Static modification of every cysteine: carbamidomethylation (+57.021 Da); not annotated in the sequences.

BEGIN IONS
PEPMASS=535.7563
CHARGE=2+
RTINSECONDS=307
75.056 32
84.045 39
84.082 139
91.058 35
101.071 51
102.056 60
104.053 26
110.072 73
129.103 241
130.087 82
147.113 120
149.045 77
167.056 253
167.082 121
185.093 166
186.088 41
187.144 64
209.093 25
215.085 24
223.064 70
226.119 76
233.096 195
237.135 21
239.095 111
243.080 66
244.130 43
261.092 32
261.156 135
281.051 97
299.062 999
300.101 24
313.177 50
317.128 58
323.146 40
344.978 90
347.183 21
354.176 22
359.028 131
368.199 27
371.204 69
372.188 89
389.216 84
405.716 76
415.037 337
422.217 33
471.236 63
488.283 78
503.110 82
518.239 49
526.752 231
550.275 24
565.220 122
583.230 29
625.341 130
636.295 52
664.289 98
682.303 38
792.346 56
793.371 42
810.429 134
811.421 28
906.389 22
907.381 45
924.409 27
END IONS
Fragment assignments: immonium E-H2O at 84.045 | immonium K-NH3 at 84.082 | immonium Q at 101.071 | a1 at 102.056 | immonium M at 104.053 | immonium H at 110.072 | y1-H2O at 129.103 | y1-NH3 at 130.087 | y1 at 147.113 | a2 at 233.096 | b2-H2O at 243.080 | y2-NH3 at 244.130 | b2 at 261.092 | y2 at 261.156 | b3-H2O at 300.101 | y5 2+ at 313.177 | int MGQ at 317.128 | int GQH at 323.146 | y3-H2O at 371.204 | y3-NH3 at 372.188 | y3 at 389.216 | y7 2+ at 405.716 | int GQHV at 422.217 | y8 2+ at 471.236 | y4 at 488.283 | precursor-H2O 2+ at 526.752 | b5-H2O at 565.220 | b5 at 583.230 | y5 at 625.341 | b6-H2O at 664.289 | b6 at 682.303 | b7-H2O at 792.346 | y7 at 810.429 | b8-H2O at 906.389 | b8-NH3 at 907.381 | b8 at 924.409
Top hit: EMGQHVQNK (99%)
Modified residues: none
Calculated monoisotopic mass: 1069.4975 Da
Precursor error: +0.5 ppm
Bonds covered: 7 of 8
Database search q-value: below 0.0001
From protein: Oleosin 21.2 kDa (At5g40420, Q39165)
Protein positions: 162-170
Precursor neutral mass: 1069.498 Da
Residues whose order the peaks leave open: G3-Q4

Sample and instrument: organism=Arabidopsis thaliana. The sample: material: seedlings, GFP immunoprecipitate. The peptides result from digestion with trypsin. Spectra from Q Exactive Plus.